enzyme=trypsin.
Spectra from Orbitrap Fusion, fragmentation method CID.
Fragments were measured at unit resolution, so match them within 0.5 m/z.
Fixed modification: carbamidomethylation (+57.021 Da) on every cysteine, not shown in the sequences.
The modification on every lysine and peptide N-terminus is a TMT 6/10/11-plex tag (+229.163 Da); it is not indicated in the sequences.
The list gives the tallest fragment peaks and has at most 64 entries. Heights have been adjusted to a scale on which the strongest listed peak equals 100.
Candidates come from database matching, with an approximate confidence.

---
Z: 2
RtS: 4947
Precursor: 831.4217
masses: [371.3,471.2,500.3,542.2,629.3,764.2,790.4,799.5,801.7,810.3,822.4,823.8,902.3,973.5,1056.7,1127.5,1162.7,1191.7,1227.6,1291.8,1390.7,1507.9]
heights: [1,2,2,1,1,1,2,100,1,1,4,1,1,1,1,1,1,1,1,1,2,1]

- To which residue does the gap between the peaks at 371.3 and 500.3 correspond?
  The gap is 129.0, which matches glutamate (E), residue mass 129.0.

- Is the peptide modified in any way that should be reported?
  Yes: oxidation on M5.

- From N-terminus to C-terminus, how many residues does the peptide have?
  Length: 14 residues.

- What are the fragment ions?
  371.3 y3; 500.3 y4; 629.3 y5; 1390.7 b12; 799.5 b7-18; 822.4 prec-18^2+

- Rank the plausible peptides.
  AGLAM[Oxidation]AGSEEEVPR
Assignment confidence: very high

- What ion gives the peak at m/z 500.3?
  You are looking at y4 at m/z 500.3, which corresponds to the last 4 residues (EVPR), charge 1+.

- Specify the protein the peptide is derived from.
  Ribonuclease TUDOR 1 (PAPYR_394, A0ABQ8UVL2), residues 856 to 869.

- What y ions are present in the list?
  y3, y4 and y5.

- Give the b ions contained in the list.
  b12.